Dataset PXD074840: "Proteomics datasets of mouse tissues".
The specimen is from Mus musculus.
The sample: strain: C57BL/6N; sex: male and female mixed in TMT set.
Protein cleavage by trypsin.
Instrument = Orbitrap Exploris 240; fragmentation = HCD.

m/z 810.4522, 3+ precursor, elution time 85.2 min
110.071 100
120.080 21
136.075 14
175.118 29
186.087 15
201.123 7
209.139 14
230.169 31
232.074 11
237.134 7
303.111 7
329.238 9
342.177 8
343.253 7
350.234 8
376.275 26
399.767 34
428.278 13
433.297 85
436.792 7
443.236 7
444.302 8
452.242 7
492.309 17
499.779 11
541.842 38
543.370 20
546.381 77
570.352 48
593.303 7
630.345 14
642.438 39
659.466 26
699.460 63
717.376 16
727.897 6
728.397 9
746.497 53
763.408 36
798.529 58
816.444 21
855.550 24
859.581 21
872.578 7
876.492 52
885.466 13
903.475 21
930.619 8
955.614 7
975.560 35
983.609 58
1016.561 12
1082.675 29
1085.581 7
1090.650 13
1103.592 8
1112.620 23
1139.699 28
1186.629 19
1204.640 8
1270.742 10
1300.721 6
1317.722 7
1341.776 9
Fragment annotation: 175.118 (y1) | 593.303 (y5) | 763.408 (y7) | 876.492 (y8) | 975.560 (y9) | 1112.620 (y10) | 329.238 (b1) | 630.345 (b3) | 717.376 (b4) | 816.444 (b5) | 903.475 (b6) | 1016.561 (b7) | 1103.592 (b8) | 1204.640 (b9) | 1317.722 (b10) | 727.897 (b11(2+)) | 885.466 (b6-18) | 1085.581 (b8-18) | 1186.629 (b9-18) | 110.071 (immonium H) | 120.080 (immonium F) | 230.169 (tag ion) | 728.397 (b11(2+) M+1)
Sequence: (tmt)-VWDSVSLSTLHVLGLGVFDR (very high, 99%)
Modifications: a TMT 6/10/11-plex tag on the N-terminus
Explained intensity: 35%
Protein: Echinoderm microtubule-associated protein-like 2 (Eml2, Q7TNG5)
Neutral mass: 2428.335 Da
Order not shown by the fragments: W2-D3, G14-L15, G16-D19
Probable co-eluting peptide: (tmt)-ITVVGVGQVGMAC(cam)AISILGK(tmt), charge 3, m/z 811.14; its peaks: 376.275 (y1) | 433.297 (y2) | 444.302 (b2) | 543.370 (b3) | 546.381 (y3) | 642.438 (b4) | 659.466 (y4) | 699.460 (b5) | 746.497 (y5) | 798.529 (b6) | 855.550 (b7) | 859.581 (y6) | 930.619 (y7) | 983.609 (b8) | 1082.675 (b9) | 1090.650 (y8) | 1139.699 (b10) | 1270.742 (b11) | 1341.776 (b12)